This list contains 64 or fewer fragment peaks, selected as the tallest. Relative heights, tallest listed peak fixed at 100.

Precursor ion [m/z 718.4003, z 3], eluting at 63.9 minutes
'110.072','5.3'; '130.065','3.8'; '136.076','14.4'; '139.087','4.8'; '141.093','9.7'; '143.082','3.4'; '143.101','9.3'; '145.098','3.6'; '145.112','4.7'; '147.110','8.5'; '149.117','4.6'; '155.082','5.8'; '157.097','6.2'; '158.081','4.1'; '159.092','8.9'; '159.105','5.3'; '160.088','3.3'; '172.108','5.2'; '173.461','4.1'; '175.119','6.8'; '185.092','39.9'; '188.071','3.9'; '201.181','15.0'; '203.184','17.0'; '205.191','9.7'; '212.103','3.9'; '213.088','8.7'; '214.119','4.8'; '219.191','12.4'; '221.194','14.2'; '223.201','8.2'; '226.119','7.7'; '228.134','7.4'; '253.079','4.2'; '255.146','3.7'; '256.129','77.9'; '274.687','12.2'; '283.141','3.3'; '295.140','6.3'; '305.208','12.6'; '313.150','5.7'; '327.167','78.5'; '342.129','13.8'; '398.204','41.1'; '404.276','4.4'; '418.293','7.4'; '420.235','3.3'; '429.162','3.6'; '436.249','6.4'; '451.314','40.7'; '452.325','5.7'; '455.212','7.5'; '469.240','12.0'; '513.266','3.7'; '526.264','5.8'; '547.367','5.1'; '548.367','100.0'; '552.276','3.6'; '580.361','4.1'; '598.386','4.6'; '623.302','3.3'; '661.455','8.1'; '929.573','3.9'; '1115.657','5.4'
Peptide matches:
1) (ac)-AAAAAAGPGASLSPDELLPK(itraq8) | high, 90%
Modified residues: acetylation on the N-terminus and an iTRAQ 8-plex tag on K20 | Molecular formula: C88[13C]7H157N24[15N]O31 | Calculated mass: 2152.1683 Da | Error: +5.0 ppm | Intensity explained: 66% | Bonds covered: 10 of 19 | Residues the ladder does not order: A1-A2, P8-S13, P14-L17
Fragment assignments:
'110.072','5.3' = none; '130.065','3.8' = none; '136.076','14.4' = none; '139.087','4.8' = none; '141.093','9.7' = none; '143.082','3.4' = internal AA; '143.101','9.3' = none; '145.098','3.6' = none; '145.112','4.7' = none; '147.110','8.5' = none; '149.117','4.6' = none; '155.082','5.8' = internal GP; '157.097','6.2' = a2; '158.081','4.1' = none; '159.092','8.9' = none; '159.105','5.3' = none; '160.088','3.3' = none; '172.108','5.2' = none; '173.461','4.1' = none; '175.119','6.8' = none; '185.092','39.9' = b2; '188.071','3.9' = none; '201.181','15.0' = none; '203.184','17.0' = none; '205.191','9.7' = none; '212.103','3.9' = internal GPG; '213.088','8.7' = internal PD; '214.119','4.8' = internal AAA; '219.191','12.4' = none; '221.194','14.2' = none; '223.201','8.2' = none; '226.119','7.7' = internal AGP; '228.134','7.4' = a3; '253.079','4.2' = none; '255.146','3.7' = none; '256.129','77.9' = b3; '274.687','12.2' = y2++; '283.141','3.3' = internal AGPG; '295.140','6.3' = none; '305.208','12.6' = none; '313.150','5.7' = internal PGAS; '327.167','78.5' = b4; '342.129','13.8' = internal PDE; '398.204','41.1' = b5; '404.276','4.4' = none; '418.293','7.4' = none; '420.235','3.3' = none; '429.162','3.6' = internal SPDE; '436.249','6.4' = none; '451.314','40.7' = y1; '452.325','5.7' = none; '455.212','7.5' = internal PDEL; '469.240','12.0' = b6; '513.266','3.7' = internal PGASLS; '526.264','5.8' = b7; '547.367','5.1' = none; '548.367','100.0' = y2; '552.276','3.6' = none; '580.361','4.1' = none; '598.386','4.6' = none; '623.302','3.3' = none; '661.455','8.1' = y3; '929.573','3.9' = none; '1115.657','5.4' = y7

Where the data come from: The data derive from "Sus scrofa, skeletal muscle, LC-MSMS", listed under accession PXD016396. Source organism: Sus scrofa domesticus. Sample details: run type: fraction series; strain: Duroc x Landrace x Large White crossbred; material: longissimus dorsi skeletal muscle; multiplexed diets: control (1.31% lysine), lysine deficiency (0.83% lysine), lysine rescue, pooled reference; fraction: 14. Protease used: trypsin. The measurements used Orbitrap Fusion as the mass spectrometer and HCD for fragmentation.